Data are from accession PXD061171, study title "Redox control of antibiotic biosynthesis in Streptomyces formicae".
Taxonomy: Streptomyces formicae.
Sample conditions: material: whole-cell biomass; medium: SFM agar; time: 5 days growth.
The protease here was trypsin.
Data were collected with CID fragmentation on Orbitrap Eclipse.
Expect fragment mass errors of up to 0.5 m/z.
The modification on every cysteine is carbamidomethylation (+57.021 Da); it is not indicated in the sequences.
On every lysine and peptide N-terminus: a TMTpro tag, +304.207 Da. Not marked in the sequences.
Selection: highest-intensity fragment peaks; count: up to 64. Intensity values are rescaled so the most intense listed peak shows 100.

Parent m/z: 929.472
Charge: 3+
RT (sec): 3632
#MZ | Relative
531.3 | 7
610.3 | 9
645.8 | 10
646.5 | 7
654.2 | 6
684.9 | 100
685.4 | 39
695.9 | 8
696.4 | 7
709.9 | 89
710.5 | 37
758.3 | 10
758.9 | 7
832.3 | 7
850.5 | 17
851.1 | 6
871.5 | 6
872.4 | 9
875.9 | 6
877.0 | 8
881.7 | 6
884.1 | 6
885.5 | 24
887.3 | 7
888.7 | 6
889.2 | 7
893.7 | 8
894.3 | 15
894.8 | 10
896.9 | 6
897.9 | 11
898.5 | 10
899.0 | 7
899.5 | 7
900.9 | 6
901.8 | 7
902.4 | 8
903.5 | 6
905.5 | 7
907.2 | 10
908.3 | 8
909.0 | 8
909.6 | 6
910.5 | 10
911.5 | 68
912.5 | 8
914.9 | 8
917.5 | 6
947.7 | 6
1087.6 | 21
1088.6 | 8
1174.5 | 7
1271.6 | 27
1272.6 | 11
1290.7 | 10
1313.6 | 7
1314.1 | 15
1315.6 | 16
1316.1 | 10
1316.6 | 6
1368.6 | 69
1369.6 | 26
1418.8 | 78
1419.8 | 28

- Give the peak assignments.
  y5 (531.3) | b8++ (610.3) | b9++ (645.8) | y14++ (684.9) | b10++ (709.9) | b11++ (758.3) | y8 (832.3) | b13++ (850.5) | y9-H2O (885.5) | y11 (1087.6) | y11 M+1 (1088.6) | y12 (1174.5) | y13 (1271.6) | b9 (1290.7) | y14 (1368.6) | y14 M+1 (1369.6) | b10 (1418.8) | b10 M+1 (1419.8)

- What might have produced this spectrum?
  SRELGEGWAQPPSPSAATEASTPR
Estimated confidence: near certain

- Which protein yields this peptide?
  CHAD domain-containing protein (KY5_3807, A0A291QBJ0), residues 152 to 175.